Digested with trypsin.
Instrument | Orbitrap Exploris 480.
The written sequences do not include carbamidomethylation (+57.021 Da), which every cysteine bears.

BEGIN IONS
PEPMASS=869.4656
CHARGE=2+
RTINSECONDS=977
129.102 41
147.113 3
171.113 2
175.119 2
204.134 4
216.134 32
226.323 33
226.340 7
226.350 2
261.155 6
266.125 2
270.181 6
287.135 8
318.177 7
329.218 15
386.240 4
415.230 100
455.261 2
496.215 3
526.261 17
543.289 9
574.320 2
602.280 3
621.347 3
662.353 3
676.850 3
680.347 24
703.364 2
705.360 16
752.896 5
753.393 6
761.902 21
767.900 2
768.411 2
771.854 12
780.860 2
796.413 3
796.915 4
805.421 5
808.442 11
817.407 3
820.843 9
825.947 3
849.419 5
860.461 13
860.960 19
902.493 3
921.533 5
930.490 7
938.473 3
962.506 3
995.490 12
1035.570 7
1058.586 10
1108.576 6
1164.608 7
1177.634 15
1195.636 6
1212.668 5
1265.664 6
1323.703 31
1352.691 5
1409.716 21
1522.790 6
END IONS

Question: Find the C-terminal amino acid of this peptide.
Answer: K, lysine.

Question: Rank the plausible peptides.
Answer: {"SKIGSTENLKHQPGGGK": "99%"}

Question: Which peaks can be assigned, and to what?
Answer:
129.102: y1-H2O
147.113: y1
171.113: int. IG
204.134: y2
216.134: b2
261.155: y3
266.125: int. HQ
318.177: y4
329.218: b3
386.240: b4
415.230: y5
455.261: b5-H2O
526.261: y6-NH3
543.289: y6
574.320: b6
662.353: b12²⁺
676.850: y13²⁺
680.347: y7
703.364: b7
705.360: y14²⁺
752.896: y15-H2O²⁺
753.393: y15-NH3²⁺
761.902: y15²⁺
767.900: b15²⁺
796.413: b16²⁺
796.915: b16²⁺ M+1
808.442: y8
817.407: b8
825.947: y16²⁺
860.461: parent-H2O²⁺
860.960: parent-NH3²⁺
902.493: a9
921.533: y9
930.490: b9
1035.570: y10
1058.586: b10
1164.608: y11
1177.634: b11-H2O
1195.636: b11
1265.664: y12
1323.703: b12
1352.691: y13
1409.716: y14
1522.790: y15

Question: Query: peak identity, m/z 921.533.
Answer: Identity of m/z 921.533: y9 - the last 9 residues (LKHQPGGGK), charge 1+.

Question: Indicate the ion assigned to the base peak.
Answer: m/z 415.230: y5, the last 5 residues (PGGGK), charge 1+.